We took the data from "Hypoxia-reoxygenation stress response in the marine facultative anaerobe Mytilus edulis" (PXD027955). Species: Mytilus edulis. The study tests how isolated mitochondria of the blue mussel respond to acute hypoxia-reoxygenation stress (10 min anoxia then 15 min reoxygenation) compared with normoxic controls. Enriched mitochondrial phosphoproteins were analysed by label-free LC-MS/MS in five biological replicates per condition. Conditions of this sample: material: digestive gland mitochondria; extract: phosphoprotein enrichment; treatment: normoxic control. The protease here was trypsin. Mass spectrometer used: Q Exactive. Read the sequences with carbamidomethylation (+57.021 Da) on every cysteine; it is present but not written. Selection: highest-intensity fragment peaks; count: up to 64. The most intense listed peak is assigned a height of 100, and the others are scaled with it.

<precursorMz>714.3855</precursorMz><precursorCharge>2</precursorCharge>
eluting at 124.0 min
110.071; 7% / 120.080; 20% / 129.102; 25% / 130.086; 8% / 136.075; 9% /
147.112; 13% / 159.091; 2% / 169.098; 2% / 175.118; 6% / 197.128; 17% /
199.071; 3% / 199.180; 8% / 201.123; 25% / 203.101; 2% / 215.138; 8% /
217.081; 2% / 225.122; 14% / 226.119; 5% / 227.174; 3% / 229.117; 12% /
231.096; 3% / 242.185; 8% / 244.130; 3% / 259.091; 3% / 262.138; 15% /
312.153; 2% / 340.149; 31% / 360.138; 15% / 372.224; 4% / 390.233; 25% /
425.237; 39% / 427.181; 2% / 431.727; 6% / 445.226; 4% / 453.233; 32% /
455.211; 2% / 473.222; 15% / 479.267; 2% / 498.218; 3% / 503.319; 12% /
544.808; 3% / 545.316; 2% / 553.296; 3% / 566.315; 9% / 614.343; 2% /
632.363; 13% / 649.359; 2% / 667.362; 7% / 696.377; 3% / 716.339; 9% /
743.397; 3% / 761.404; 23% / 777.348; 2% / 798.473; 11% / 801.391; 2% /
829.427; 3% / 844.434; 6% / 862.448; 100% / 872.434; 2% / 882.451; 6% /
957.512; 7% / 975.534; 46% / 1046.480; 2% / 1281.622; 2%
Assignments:
mz,ion
147.112,y1 +K
262.138,y2 +D
390.233,y3 +K
503.319,y4 +I
632.363,y5 +E
761.404,y6 +E
862.448,y7 +T
431.727,y7++
975.534,y8 +L
544.808,y9++ +L
225.122,b2 +(pyro)-QL
340.149,b3 +D
453.233,b4 +L
566.315,b5 +L
667.362,b6 +T
129.102,y1-H2O
130.086,y1-NH3
244.130,y2-H2O
372.224,y3-H2O
614.343,y5-H2O
743.397,y6-H2O
844.434,y7-H2O
957.512,y8-H2O
479.267,y8-H2O++
649.359,b6-H2O
197.128,a2
312.153,a3
425.237,a4
199.180,internal LL-CO
201.123,internal LD-CO
203.101,internal TE-CO
215.138,internal LT
227.174,internal LL
229.117,internal LD
231.096,internal TE
242.185,internal IK
259.091,internal EE
360.138,internal TEE
473.222,internal LTEE
Putative IDs:
1) (pyro)-QLDLLTEEIKDK | 99%
Molecular formula: C63H106N14O23; Precursor mass error: +0.6 ppm; Bond coverage: 10 of 11; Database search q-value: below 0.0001; Order not shown by the fragments: Q1-L2